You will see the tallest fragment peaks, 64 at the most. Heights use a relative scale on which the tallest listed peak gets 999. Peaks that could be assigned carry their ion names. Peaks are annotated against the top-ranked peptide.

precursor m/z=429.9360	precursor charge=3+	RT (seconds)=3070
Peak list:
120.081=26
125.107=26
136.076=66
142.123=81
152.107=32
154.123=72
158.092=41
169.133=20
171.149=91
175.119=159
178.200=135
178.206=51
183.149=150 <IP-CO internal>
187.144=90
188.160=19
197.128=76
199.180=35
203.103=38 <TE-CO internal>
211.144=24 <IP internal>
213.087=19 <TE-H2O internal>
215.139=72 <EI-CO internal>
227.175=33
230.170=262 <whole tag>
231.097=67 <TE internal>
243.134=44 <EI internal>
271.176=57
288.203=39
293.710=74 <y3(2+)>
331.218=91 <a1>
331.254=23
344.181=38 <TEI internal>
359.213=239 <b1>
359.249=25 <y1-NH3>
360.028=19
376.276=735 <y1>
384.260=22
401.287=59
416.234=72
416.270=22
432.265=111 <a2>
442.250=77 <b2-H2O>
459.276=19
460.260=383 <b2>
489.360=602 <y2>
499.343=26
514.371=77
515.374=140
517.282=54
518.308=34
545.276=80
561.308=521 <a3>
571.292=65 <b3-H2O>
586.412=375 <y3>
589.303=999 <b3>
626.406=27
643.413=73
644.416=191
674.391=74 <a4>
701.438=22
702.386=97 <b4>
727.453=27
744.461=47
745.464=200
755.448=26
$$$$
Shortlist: {"(+229.16)-ETEIPLK(+229.16)": "99%"}
Mods: a TMT 6/10/11-plex tag on the N-terminus and a TMT 6/10/11-plex tag on K7; Cleavages seen: 6 of 6; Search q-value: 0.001; Protein: Cytochrome P450 3A13 (Cyp3a13, Q64464); Protein's organism: Mus musculus

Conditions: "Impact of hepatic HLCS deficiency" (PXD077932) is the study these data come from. The sample analysed here came from Mus musculus. Sample details: run type: fraction series; material: liver; genotype: Hlcs floxed; time: 24 h fasted; tmt mix: eGFP-injected control and iCre-injected Hlcs liver knockout; fraction: 14. Protease: trypsin. Instrument = Orbitrap Fusion Lumos; fragmentation = HCD.